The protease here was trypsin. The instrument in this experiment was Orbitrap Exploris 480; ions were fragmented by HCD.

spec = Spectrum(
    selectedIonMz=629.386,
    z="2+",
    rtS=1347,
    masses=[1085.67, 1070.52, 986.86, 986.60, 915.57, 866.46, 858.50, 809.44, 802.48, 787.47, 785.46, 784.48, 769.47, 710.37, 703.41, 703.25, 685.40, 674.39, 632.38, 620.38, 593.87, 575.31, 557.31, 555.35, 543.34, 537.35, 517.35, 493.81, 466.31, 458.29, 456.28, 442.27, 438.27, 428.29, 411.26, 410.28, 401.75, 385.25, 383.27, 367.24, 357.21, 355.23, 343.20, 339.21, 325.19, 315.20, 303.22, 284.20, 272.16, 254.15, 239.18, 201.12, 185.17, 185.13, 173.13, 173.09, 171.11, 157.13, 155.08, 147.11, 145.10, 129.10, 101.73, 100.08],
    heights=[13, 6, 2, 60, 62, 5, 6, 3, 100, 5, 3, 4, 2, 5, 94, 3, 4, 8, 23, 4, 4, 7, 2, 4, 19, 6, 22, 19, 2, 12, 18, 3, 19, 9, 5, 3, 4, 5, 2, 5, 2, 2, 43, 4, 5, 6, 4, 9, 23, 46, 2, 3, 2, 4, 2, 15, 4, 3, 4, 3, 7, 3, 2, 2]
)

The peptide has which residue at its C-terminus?
Lysine [K].

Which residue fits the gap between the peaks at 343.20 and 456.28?
Gap 113.08: leucine or isoleucine (L/I), residue mass 113.08.

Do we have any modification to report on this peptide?
Negative.

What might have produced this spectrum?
{"ATVALVADTLRK": "almost certain"}

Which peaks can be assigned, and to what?
* 147.11 = y1
* 303.22 = y2
* 517.35 = y4
* 632.38 = y5
* 703.41 = y6
* 802.48 = y7
* 401.75 = y7^2+
* 915.57 = y8
* 458.29 = y8^2+
* 986.60 = y9
* 493.81 = y9^2+
* 1085.67 = y10
* 543.34 = y10^2+
* 593.87 = y11^2+
* 173.09 = b2
* 272.16 = b3
* 343.20 = b4
* 456.28 = b5
* 555.35 = b6
* 129.10 = y1-H2O
* 685.40 = y6-H2O
* 155.08 = b2-H2O
* 254.15 = b3-H2O
* 325.19 = b4-H2O
* 438.27 = b5-H2O
* 537.35 = b6-H2O
* 145.10 = a2
* 315.20 = a4
* 428.29 = a5
* 620.38 = p-H2O^2+
* 157.13 = int(AL-CO)
* 171.11 = int(VA)
* 173.13 = int(TV-CO)
* 185.13 = int(AL)
* 201.12 = int(TV)
* 284.20 = int(VAL)
* 355.23 = int(ALVA)
* 383.27 = int(VALV)
* 385.25 = int(TVAL)

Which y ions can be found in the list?
y1, y2, y4, y5, y6, y7, y8, y9, y10 and y11.

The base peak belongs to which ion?
The ion at m/z 802.48 is y7, corresponding to the last 7 residues (VADTLRK), charge 1+.

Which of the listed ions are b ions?
b2, b3, b4, b5 and b6.